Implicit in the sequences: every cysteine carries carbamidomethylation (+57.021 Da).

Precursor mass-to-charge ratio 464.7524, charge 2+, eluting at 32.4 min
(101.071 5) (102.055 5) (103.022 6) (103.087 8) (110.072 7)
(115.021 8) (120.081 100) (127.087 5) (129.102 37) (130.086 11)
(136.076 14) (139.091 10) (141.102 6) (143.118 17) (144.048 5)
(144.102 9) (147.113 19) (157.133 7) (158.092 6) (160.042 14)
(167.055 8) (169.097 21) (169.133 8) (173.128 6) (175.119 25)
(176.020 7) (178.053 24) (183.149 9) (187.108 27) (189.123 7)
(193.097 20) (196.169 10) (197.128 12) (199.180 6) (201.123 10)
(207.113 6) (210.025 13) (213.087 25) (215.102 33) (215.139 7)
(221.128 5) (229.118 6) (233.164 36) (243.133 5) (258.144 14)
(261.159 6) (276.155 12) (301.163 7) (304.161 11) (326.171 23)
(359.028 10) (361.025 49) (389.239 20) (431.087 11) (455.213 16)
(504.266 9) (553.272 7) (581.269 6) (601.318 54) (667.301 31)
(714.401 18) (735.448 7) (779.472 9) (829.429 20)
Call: VDLPDLEK - 0.99
Modified residues: none | Theoretical neutral mass: 927.4913 Da | Explained intensity: 33% | Bonds covered: 7 of 7 | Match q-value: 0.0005 | Precursor neutral mass: 927.490 Da | Stretches of unproven order: none
Annotated peaks: immonium E 102.06; y1-H2O 129.10; y1-NH3 130.09; y1 147.11; a2 187.11; b2 215.10; y2-H2O 258.14; y2 276.16; y5++ 301.16; DLP internal 326.17; y3 389.24; PDLE internal 455.21; y4 504.27; y5 601.32; y6 714.40; y7 829.43

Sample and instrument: Sample from Macrostomum lignano. The sample: strain: DV1; material: adhesive footprints. Protein digestion was performed with trypsin. Fragmentation: HCD; instrument: Q Exactive.